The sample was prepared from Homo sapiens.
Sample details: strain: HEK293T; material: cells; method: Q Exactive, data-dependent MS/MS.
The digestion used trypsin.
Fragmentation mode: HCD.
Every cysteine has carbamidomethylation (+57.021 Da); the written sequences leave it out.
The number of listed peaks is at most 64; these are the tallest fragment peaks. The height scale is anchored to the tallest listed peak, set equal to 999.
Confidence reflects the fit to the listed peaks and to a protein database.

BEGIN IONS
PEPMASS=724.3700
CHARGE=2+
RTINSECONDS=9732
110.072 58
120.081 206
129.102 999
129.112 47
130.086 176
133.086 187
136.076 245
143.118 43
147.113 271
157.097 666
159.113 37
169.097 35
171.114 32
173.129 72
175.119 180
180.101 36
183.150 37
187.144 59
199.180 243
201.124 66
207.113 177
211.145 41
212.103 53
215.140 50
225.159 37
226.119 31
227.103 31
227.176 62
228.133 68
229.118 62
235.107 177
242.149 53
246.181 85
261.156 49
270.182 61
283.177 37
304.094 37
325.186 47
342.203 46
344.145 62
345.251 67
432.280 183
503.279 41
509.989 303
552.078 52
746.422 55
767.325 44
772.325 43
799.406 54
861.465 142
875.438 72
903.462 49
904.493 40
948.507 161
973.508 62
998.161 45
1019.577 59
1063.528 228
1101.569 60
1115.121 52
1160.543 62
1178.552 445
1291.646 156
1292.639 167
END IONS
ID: [Carbamyl]-ILDDSDSNLSVVK (confidence 50%); alternatively [Carbamyl]-IIDDSDSNLSVVK (confidence 50%)
Identified fragments (first sequence): 129.102 [a1], 157.097 [b1], 1178.552 [y11], 147.113 [y1], 1063.528 [y10], 432.280 [y4], 130.086 [y1-NH3], 1292.639 [y12+i], 948.507 [y9], 1291.646 [y12], 861.465 [y8], 246.181 [y2], 173.129 [internal-LS-CO], 228.133 [internal-NL], 345.251 [y3], 201.124 [internal-LS], 229.118 [internal-LD], 344.145 [internal-LDD], 1160.543 [y11-H2O], 270.182 [b2]